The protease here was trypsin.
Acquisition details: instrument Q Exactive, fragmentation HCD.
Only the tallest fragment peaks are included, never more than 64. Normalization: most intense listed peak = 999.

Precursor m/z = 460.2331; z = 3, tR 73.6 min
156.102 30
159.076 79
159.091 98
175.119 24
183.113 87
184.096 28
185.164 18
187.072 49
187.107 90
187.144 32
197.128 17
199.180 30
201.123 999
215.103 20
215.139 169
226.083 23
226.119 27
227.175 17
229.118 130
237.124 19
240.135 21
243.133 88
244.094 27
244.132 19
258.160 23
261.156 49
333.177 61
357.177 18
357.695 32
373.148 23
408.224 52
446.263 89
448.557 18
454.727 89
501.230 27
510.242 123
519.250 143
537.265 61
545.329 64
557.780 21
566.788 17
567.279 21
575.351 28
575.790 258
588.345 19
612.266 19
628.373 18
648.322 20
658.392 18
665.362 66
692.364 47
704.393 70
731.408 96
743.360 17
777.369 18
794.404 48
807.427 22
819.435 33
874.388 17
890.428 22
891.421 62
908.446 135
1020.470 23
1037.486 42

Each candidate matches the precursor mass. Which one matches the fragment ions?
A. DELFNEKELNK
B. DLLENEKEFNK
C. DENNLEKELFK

The answer is B, DLLENEKEFNK. Matched b and y ions per candidate: 1 for A, 11 for B and 0 for C.

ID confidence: high
Interpreted peaks: 261.16 is y2+, 408.22 is y3+, 537.27 is y4+, 665.36 is y5+, 794.40 is y6+, 908.45 is y7+, 454.73 is y7++, 1037.49 is y8+, 519.25 is y8++, 575.79 is y9++, 229.12 is b2+, 244.13 is y2-NH3+, 890.43 is y7-H2O+, 891.42 is y7-NH3+, 1020.47 is y8-NH3+, 510.24 is y8-H2O++, 566.79 is y9-H2O++, 567.28 is b5-H2O+, 201.12 is a2+, 199.18 is internal LL-CO, 215.14 is internal LE-CO, 226.08 is internal EN-H2O, 227.18 is internal LL, 243.13 is internal LE, 244.09 is internal EN, 357.18 is internal LEN, 501.23 is internal ENEK